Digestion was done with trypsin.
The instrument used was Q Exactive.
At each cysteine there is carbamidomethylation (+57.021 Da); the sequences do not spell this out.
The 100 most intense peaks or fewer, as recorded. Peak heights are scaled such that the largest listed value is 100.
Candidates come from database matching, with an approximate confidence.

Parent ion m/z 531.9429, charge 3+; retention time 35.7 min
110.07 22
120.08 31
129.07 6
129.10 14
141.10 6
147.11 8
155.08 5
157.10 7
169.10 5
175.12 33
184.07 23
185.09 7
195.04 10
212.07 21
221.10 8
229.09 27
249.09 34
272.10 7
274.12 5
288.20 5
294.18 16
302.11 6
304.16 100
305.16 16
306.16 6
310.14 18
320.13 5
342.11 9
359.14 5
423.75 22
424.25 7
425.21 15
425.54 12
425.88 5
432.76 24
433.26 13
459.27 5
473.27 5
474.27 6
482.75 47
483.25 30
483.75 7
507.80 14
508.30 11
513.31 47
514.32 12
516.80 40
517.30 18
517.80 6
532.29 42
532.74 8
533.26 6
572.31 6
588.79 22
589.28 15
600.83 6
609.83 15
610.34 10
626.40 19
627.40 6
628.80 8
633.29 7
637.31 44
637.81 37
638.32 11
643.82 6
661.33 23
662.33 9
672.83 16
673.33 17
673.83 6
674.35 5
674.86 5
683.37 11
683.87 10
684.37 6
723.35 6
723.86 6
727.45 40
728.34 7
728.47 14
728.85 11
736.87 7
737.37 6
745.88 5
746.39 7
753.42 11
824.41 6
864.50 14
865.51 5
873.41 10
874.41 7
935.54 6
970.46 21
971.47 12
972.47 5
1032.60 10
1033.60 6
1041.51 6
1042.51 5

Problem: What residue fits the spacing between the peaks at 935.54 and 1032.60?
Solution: The gap amounts to 97.06; the matching residue is proline (P) at residue mass 97.05.

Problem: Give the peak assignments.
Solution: 175.12 = y1 +R, 288.20 = y2 +L, 513.31 = y4 +PQ, 626.40 = y5 +L, 727.45 = y6 +T, 864.50 = y7 +H, 432.76 = y7^2, 935.54 = y8 +A, 1032.60 = y9 +P, 516.80 = y9^2, 609.83 = y11^2 +GE, 683.37 = y12^2 +F, 229.09 = b2 +NN, 423.75 = y7-H2O^2, 459.27 = y8-H2O^2, 507.80 = y9-H2O^2, 572.31 = y10-H2O^2, 600.83 = y11-H2O^2, 674.86 = y12-NH3^2, 212.07 = b2-NH3, 359.14 = b3-NH3, 306.16 = int PAH, 110.07 = Imm-H, 120.08 = Imm-F, 424.25 = y7-H2O^2 M+1, 433.26 = y7^2 M+1, 508.30 = y9-H2O^2 M+1, 514.32 = y4 M+1, 517.30 = y9^2 M+1, 517.80 = y9^2 M+2, 610.34 = y11^2 M+1, 627.40 = y5 M+1, 683.87 = y12^2 M+1, 684.37 = y12^2 M+2, 865.51 = y7 M+1, 1033.60 = y9 M+1

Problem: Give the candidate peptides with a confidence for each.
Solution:
#1 NNFGEPAHTLPQLR	very strong

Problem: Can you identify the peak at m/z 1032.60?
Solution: m/z 1032.60 represents y9, namely the last 9 residues (PAHTLPQLR), charge 1+.

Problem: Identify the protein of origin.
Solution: ATP/GTP-binding protein (FRAAL0484, Q0RTE2), residues 121 to 134.

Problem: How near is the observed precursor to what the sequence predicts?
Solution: By calculation the m/z is 531.9426, which means an error of +0.6 ppm.

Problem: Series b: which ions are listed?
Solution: b2.